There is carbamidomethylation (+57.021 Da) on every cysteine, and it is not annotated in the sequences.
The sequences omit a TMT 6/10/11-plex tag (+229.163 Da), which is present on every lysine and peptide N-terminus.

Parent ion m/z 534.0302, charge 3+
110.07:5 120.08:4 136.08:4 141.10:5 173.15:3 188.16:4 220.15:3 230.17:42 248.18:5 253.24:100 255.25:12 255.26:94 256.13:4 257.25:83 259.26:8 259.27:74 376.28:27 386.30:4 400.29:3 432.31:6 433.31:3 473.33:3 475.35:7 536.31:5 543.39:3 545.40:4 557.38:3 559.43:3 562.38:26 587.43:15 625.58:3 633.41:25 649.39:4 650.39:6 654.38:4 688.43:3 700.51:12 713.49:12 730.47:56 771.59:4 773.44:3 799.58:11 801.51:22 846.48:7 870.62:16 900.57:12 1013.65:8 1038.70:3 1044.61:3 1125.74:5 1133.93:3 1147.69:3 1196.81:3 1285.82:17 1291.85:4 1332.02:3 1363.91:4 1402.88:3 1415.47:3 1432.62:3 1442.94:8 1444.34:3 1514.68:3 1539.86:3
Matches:
* KIIPQSVK (90%)
Mods: only the fixed ones; Formula: C66[13C]12H137N14[15N]3O17; Calculated monoisotopic mass: 1599.0692 Da; Precursor error: -0.3 ppm; Matched intensity: 19%; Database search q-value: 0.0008; Species: Mytilus galloprovincialis; Observed mass: 1599.069 Da; Order not shown by the fragments: I3-Q5
Peak annotations: 376.28 = y1, 475.35 = y2, 562.38 = y3, 900.57 = y6, 1013.65 = y7, 587.43 = b1, 700.51 = b2, 1038.70 = b5, 1125.74 = b6, 559.43 = a1, 230.17 = tag ion

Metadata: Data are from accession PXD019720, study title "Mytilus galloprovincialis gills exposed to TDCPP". The sample originates from Mytilus galloprovincialis. Experimental condition: run type: fraction series; material: gills; mixed conditions: control, solvent control (acetone) and TDCPP 10 µg/L at 7 and 28 days; extract: high pH reversed-phase peptide fraction; fraction: fraction 8. The sample was digested using trypsin. Acquisition instrument: LTQ Orbitrap Elite.